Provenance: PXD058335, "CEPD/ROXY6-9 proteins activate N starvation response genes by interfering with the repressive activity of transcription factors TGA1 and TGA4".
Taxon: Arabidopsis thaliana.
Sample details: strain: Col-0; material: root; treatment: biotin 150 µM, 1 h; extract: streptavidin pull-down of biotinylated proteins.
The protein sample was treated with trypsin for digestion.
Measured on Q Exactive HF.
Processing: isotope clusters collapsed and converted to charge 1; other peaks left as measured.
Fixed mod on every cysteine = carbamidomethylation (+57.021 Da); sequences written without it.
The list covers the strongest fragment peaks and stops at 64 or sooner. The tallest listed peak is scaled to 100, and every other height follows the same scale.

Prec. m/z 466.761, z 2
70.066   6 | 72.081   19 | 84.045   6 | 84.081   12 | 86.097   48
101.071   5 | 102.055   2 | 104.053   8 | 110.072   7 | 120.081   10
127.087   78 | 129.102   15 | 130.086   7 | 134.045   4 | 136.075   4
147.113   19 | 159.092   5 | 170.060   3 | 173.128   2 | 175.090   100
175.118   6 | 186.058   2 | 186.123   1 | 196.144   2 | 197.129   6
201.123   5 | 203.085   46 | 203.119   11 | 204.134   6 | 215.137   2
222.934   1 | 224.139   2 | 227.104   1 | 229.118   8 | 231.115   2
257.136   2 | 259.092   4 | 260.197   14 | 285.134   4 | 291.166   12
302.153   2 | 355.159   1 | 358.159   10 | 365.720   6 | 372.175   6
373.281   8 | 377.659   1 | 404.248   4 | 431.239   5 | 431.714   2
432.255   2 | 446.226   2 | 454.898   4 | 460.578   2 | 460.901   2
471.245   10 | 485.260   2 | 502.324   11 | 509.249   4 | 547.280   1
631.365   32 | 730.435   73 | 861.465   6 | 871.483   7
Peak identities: y1 +K at 147.113; y2 +L at 260.197; y3 +L at 373.281; y4 +E at 502.324; y5 +E at 631.365; y6 +V at 730.435; y6^2 at 365.720; y7^2 +M at 431.239; b2 +AM at 203.085; b3 +V at 302.153; y1-H2O at 129.102; y1-NH3 at 130.086; a2 at 175.090; internal VE-CO at 201.123; internal MV-CO at 203.119; internal VE at 229.118; internal MV at 231.115; internal EE at 259.092; internal VEE at 358.159; internal EEL at 372.175; internal VEEL at 471.245; internal EELL at 485.260; imm(V) at 72.081; imm(E-H2O) at 84.045; imm(K-NH3) at 84.081; imm(L/I) at 86.097; imm(E) at 102.055; imm(M) at 104.053
Candidate sequences:
1) AMVEELLK (firm)
Modified residues: none; Chemical formula: C41H73N9O13S; Calculated mass: 931.5049 Da; Intensity explained: 70%; Backbone bonds with an ion: 7 of 7; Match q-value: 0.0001; Residues the ladder does not order: none